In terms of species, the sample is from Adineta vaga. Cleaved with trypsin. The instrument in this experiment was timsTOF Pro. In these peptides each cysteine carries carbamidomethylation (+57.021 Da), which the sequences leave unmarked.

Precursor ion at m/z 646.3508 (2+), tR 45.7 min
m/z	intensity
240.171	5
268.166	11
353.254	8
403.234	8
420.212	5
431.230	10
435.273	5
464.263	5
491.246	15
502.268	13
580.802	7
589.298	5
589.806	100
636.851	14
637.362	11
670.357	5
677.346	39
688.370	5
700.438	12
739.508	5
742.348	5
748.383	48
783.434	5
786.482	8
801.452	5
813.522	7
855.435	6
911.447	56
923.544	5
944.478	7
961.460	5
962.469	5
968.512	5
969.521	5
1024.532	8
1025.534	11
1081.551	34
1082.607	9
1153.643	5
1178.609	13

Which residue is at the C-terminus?
K = lysine.

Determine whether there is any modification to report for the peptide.
None to report.

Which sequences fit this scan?
IPGLYASVASDAK (confidence 99%)

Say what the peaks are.
240.171 is a3; 268.166 is b3; 420.212 is y4; 431.230 is internal-PGLY; 491.246 is y5; 502.268 is internal-PGLYA; 580.802 is y12-H2O²⁺; 589.298 is internal-PGLYAS; 589.806 is y12²⁺; 677.346 is y7; 748.383 is y8; 783.434 is b8-H2O; 801.452 is b8; 911.447 is y9; 1024.532 is y10; 1025.534 is y10 M+1; 1081.551 is y11; 1178.609 is y12

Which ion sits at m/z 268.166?
The peak at m/z 268.166 belongs to b3, i.e. the first 3 residues (IPG), charge 1+.

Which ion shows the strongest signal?
At m/z 589.806 the ion is y12²⁺, which denotes the last 12 residues (PGLYASVASDAK), charge 2+.

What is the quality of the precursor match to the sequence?
Calculated m/z 646.3483 implies an error of +3.9 ppm.

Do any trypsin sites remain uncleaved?
None were missed.